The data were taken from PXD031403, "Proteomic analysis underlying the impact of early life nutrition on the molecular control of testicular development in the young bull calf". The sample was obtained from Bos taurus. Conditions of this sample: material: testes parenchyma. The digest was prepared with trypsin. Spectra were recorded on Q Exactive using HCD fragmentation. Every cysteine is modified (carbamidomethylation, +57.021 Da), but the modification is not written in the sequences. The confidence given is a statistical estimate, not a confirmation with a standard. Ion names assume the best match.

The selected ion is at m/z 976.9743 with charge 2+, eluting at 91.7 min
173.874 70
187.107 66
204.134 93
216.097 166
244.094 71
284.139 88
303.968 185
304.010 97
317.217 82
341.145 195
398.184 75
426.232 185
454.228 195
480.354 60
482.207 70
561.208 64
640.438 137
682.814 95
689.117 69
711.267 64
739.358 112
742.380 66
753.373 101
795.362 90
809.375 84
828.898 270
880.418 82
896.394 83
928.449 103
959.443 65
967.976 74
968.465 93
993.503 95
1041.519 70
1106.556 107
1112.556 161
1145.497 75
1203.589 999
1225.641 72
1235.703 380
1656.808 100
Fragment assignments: y7 at 742.380, y10 +LAD at 1041.519, y11 +A at 1112.556, y12 +L at 1225.641, b2 +QD at 244.094, b3 +P at 341.145, b6-NH3 at 711.267, a2 at 216.097, precursor-NH3++ at 968.465, PWN internal at 398.184
Peptide: QDPWNSLALADSHGDIIT (confidence 0.90)
PTMs: none
Molecular formula: C85H129N23O30
Monoisotopic mass: 1951.9276 Da
Precursor error: +3.3 ppm
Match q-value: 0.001
Protein's organism: Bos taurus
Termini: one end was not made by the enzyme